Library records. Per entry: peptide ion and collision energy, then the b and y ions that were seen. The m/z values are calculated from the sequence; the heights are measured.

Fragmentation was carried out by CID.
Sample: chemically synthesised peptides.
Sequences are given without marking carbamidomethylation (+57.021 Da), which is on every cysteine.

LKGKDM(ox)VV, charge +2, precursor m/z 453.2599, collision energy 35
BEGIN PEAKS
214.155 = 2% = b4++
217.155 = 3% = y2
242.186 = 24% = b2
299.208 = 2% = b3
345.186 = 3% = b6++
364.190 = 12% = y3
394.720 = 89% = b7++
396.718 = 31% = y7++
427.303 = 8% = b4
479.217 = 4% = y4
542.330 = 13% = b5
607.312 = 1% = y5
664.333 = 100% = y6
689.365 = 7% = b6
788.433 = 8% = b7
792.428 = 3% = y7
END PEAKS

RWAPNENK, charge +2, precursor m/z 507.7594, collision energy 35
BEGIN PEAKS
147.113 = 1% = y1
261.156 = 39% = y2
301.151 = 1% = y5++
336.669 = 7% = y6++
343.188 = 13% = b2
377.685 = 7% = b6++
390.198 = 3% = y3
414.225 = 76% = b3
429.709 = 40% = y7++
504.241 = 2% = y4
511.278 = 1% = b4
601.294 = 16% = y5
625.320 = 24% = b5
672.331 = 8% = y6
754.363 = 100% = b6
858.410 = 9% = y7
868.406 = 37% = b7
END PEAKS

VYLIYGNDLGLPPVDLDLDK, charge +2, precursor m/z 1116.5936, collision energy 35
BEGIN PEAKS
376.223 = 1% = b3
489.307 = 1% = b4
490.251 = 2% = y4
603.335 = 3% = y5
647.866 = 5% = y12++
652.370 = 2% = b5
705.380 = 2% = y13++
709.392 = 2% = b6
718.362 = 6% = y6
817.430 = 3% = y7
823.435 = 2% = b7
872.444 = 3% = y16++
914.483 = 9% = y8
928.986 = 3% = y17++
938.462 = 4% = b8
985.528 = 15% = y18++
1011.536 = 100% = y9
1051.546 = 13% = b9
1067.059 = 5% = y19++
1108.567 = 4% = b10
1124.620 = 2% = y10
1181.641 = 15% = y11
1221.651 = 34% = b11
1294.725 = 4% = y12
1409.752 = 3% = y13
1514.825 = 4% = b14
1523.795 = 2% = y14
1580.817 = 4% = y15
1743.880 = 4% = y16
END PEAKS

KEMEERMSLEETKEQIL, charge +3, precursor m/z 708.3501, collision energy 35
BEGIN PEAKS
245.186 = 7% = y2
258.145 = 10% = b2
315.695 = 5% = y5++
373.245 = 3% = y3
389.185 = 2% = b3
430.740 = 5% = y7++
467.710 = 2% = b7++
502.287 = 5% = y4
511.226 = 3% = b8++
518.228 = 7% = b4
567.768 = 10% = b9++
595.319 = 3% = y10++
630.382 = 11% = y5
632.289 = 33% = b10++
647.271 = 10% = b5
660.839 = 7% = y11++
696.810 = 46% = b11++
731.430 = 16% = y6
738.890 = 33% = y12++
747.334 = 46% = b12++
803.372 = 38% = b6
811.382 = 26% = b13++
860.472 = 20% = y7
867.933 = 41% = y14++
875.903 = 25% = b14++
933.453 = 100% = y15++
934.412 = 26% = b7
939.932 = 54% = b15++
989.515 = 38% = y8
996.474 = 56% = b16++
997.974 = 95% = y16++
1021.444 = 3% = b8
1102.599 = 2% = y9
1134.528 = 3% = b9
1189.631 = 8% = y10
END PEAKS

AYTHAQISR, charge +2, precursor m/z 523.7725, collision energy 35
BEGIN PEAKS
175.119 = 10% = y1
235.108 = 10% = b2
262.151 = 8% = y2
336.155 = 6% = b3
356.198 = 40% = y6++
375.235 = 15% = y3
406.722 = 100% = y7++
436.717 = 2% = b8++
473.214 = 13% = b4
488.254 = 19% = y8++
503.294 = 31% = y4
544.251 = 12% = b5
574.331 = 56% = y5
672.310 = 6% = b6
711.390 = 33% = y6
785.394 = 8% = b7
812.437 = 27% = y7
872.426 = 4% = b8
END PEAKS

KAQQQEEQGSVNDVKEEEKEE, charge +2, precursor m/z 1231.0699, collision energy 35
BEGIN PEAKS
405.198 = 7% = y3
456.257 = 3% = b4
534.241 = 9% = y4
584.315 = 4% = b5
663.283 = 10% = y5
664.315 = 2% = b12++
713.358 = 9% = b6
771.363 = 2% = b14++
792.326 = 15% = y6
810.373 = 2% = y14++
842.400 = 20% = b7
899.932 = 4% = b16++
920.421 = 43% = y7
939.416 = 1% = y16++
964.453 = 8% = b17++
970.459 = 22% = b8
1003.445 = 2% = y17++
1019.489 = 100% = y8
1027.480 = 7% = b9
1028.974 = 13% = b18++
1067.475 = 6% = y18++
1093.022 = 61% = b19++
1114.512 = 16% = b10
1131.504 = 9% = y19++
1134.516 = 14% = y9
1157.543 = 62% = b20++
1167.022 = 29% = y20++
1213.581 = 41% = b11
1248.559 = 17% = y10
1327.624 = 17% = b12
1347.627 = 10% = y11
1434.659 = 10% = y12
1442.651 = 88% = b13
1491.681 = 28% = y13
1541.719 = 30% = b14
1619.740 = 6% = y14
1669.814 = 20% = b15
1748.782 = 12% = y15
1798.857 = 8% = b16
1877.825 = 7% = y16
1927.899 = 11% = b17
END PEAKS

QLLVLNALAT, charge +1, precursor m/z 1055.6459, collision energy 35
BEGIN PEAKS
454.302 = 3% = b4
567.386 = 7% = b5
602.351 = 2% = y6
681.429 = 4% = b6
701.419 = 1% = y7
752.466 = 25% = b7
814.503 = 3% = y8
865.551 = 48% = b8
936.588 = 100% = b9
END PEAKS